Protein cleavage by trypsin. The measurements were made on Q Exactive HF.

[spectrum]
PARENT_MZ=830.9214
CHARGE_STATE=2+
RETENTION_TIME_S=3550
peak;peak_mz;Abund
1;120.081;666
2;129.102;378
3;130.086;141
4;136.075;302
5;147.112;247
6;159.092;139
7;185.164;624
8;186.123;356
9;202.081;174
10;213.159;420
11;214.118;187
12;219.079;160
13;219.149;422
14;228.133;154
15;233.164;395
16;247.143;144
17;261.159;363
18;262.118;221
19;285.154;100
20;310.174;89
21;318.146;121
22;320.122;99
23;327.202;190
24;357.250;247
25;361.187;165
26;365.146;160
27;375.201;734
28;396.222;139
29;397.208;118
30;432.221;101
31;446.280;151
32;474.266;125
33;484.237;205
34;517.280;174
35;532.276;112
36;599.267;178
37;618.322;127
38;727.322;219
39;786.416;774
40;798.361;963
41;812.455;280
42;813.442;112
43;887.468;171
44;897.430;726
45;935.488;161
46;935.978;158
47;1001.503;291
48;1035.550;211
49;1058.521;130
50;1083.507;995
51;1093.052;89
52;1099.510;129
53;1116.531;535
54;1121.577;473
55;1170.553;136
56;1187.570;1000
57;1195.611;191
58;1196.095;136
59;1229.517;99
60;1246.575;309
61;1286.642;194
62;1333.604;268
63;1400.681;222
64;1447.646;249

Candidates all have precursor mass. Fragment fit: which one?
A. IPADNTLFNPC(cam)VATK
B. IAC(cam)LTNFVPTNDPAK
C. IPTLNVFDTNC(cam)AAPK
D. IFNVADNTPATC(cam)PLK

D
For the b and y ions, the match counts are 2 for A, 1 for B, 1 for C and 14 for D.

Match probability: 99%
Fragment annotation:
| m/z | ion |
|---|---|
| 1187.570 | y(11) |
| 786.416 | y(7) |
| 375.201 | b(3) |
| 120.081 | immonium F |
| 1116.531 | y(10) |
| 233.164 | a(2) |
| 129.102 | y(1)-H2O |
| 261.159 | b(2) |
| 1001.503 | y(9) |
| 147.112 | y(1) |
| 357.250 | y(3) |
| 1400.681 | y(13) |
| 1286.642 | y(12) |
| 517.280 | y(4) |
| 887.468 | y(8) |
| 361.187 | internal FNV |
| 130.086 | y(1)-NH3 |
| 1170.553 | y(11)-NH3 |
| 1099.510 | y(10)-NH3 |
| 618.322 | y(5) |
| 474.266 | b(4) |
| 432.221 | internal FNVA |
| 285.154 | internal NVA |